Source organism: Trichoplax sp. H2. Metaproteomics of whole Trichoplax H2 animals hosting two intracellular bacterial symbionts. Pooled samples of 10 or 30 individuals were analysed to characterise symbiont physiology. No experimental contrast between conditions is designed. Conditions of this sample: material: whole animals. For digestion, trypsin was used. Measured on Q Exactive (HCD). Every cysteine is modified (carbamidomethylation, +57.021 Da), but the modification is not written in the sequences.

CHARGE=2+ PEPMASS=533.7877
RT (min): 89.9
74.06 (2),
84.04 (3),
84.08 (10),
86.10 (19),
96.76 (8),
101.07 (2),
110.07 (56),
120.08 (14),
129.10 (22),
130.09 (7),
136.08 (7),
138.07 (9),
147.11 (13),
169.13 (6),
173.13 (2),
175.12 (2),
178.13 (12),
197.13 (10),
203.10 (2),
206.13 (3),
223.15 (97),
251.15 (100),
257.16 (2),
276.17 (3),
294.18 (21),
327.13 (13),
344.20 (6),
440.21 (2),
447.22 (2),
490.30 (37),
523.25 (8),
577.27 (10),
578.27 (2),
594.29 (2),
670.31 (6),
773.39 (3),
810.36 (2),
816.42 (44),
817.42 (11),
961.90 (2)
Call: HLPNDPVFK (confidence 99%)
PTMs: none
Monoisotopic mass: 1065.5607 Da
Error: +0.1 ppm
Explained intensity: 87%
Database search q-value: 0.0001
Neutral mass: 1065.561 Da
Residues whose order the peaks leave open: H1-L2, P3-D5, P6-V7
Peak identities: 84.08 is immonium K-NH3 | 86.10 is immonium L/I | 110.07 is immonium H | 120.08 is immonium F | 129.10 is y1-H2O | 130.09 is y1-NH3 | 147.11 is y1 | 169.13 is PV-CO internal | 197.13 is PV internal | 223.15 is a2 | 251.15 is b2 | 276.17 is y2-H2O | 294.18 is y2 | 327.13 is PND internal | 344.20 is PVF internal | 440.21 is LPND internal | 490.30 is y4 | 523.25 is PNDPV internal | 577.27 is b5 | 773.39 is b7 | 816.42 is y7